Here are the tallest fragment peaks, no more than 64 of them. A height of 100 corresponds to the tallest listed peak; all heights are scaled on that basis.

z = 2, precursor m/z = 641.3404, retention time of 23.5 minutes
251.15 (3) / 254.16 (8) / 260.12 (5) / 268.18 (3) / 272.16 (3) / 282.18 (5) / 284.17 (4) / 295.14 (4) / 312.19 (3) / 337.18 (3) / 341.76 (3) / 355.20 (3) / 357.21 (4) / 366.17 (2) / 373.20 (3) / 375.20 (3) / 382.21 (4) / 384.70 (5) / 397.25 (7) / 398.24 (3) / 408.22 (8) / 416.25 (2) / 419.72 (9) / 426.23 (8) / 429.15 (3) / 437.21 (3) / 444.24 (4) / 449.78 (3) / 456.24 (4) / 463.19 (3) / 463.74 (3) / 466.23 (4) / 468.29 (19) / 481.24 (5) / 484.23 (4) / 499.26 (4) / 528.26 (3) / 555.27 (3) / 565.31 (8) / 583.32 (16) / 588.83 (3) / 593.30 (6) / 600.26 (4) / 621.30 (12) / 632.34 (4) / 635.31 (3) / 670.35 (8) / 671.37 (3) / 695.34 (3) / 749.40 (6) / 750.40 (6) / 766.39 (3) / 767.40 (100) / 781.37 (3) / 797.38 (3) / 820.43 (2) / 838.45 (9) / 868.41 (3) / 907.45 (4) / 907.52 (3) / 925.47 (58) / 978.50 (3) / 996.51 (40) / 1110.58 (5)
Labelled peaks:
284.17 y2 +HK
397.25 y3 +L
468.29 y4 +A
583.32 y5 +D
670.35 y6 +S
767.40 y7 +P
838.45 y8 +A
419.72 y8++
925.47 y9 +S
996.51 y10 +A
357.21 b4
444.24 b5 +S
565.31 y5-H2O
749.40 y7-H2O
375.20 y7-H2O++
820.43 y8-H2O
907.45 y9-H2O
978.50 y10-H2O
426.23 b5-H2O
416.25 a5
632.34 prec-H2O++
272.16 LAS internal
373.20 TLAS internal
437.21 DALH internal
621.30 PSDALH internal
Rank 1: ATLASAPSDALHK
ID confidence: almost certain, 99%
Next best: none
Chemical formula: C55H92N16O19; Precursor error: -4.8 ppm; Explained intensity: 70%; Bonds covered: 9 of 12; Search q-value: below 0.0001

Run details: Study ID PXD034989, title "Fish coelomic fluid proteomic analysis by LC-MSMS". Digest: trypsin. The mass spectrometer was timsTOF Pro.